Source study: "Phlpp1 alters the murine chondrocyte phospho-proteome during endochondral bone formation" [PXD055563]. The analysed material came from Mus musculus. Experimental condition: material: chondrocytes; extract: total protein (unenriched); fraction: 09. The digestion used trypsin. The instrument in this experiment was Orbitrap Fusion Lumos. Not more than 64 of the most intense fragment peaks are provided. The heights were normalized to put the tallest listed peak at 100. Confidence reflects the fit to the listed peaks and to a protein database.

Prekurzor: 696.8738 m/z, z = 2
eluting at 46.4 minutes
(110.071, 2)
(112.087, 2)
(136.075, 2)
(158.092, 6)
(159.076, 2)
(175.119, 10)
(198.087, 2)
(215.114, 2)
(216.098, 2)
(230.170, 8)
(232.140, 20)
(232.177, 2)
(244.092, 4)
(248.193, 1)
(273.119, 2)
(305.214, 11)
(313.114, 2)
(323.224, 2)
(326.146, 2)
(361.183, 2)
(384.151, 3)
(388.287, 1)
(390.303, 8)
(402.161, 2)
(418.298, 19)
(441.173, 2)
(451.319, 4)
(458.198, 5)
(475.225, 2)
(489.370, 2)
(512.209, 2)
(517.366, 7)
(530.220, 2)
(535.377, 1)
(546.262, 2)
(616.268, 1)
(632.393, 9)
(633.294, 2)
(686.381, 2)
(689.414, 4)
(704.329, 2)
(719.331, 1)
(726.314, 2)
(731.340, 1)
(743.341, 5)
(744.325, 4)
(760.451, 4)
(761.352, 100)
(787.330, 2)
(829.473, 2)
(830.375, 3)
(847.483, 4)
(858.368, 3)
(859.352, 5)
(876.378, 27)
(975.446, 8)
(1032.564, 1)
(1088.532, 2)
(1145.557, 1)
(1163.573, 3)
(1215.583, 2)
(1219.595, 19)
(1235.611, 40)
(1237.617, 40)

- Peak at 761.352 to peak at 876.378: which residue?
  The step is 115.026; asparagine (N) with deamidation has residue mass 115.027 and matches it.

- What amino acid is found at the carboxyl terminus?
  R, arginine.

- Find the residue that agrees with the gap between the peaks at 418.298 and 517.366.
  The two peaks differ by 99.068; this matches valine (V), residue mass 99.068.

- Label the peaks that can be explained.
  175.119 y1 +R, 232.140 y2 +G, 361.183 y3 +E, 475.225 y4 +N, 546.262 y5 +A, 633.294 y6 +S, 704.329 y7 +A, 761.352 y8 +G, 876.378 y9 +N[Deamidated], 975.446 y10 +V, 418.298 b1 +[TMTpro]-L, 517.366 b2 +V, 632.393 b3 +N[Deamidated], 689.414 b4 +G, 760.451 b5 +A, 847.483 b6 +S, 1032.564 b8 +AN, 158.092 y1-NH3, 215.114 y2-NH3, 458.198 y4-NH3, 616.268 y6-NH3, 743.341 y8-H2O, 744.325 y8-NH3, 858.368 y9-H2O, 859.352 y9-NH3, 829.473 b6-H2O, 390.303 a1, 489.370 a2, 159.076 int AS, 198.087 int GAS-H2O, 216.098 int GAS, 244.092 int NE, 273.119 int SAN, 402.161 int SANE, 112.087 imm(R-NH3), 305.214 cleaved tag

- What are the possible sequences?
  [TMTpro]-LVN[Deamidated]GASANEGR
Confidence: 0.99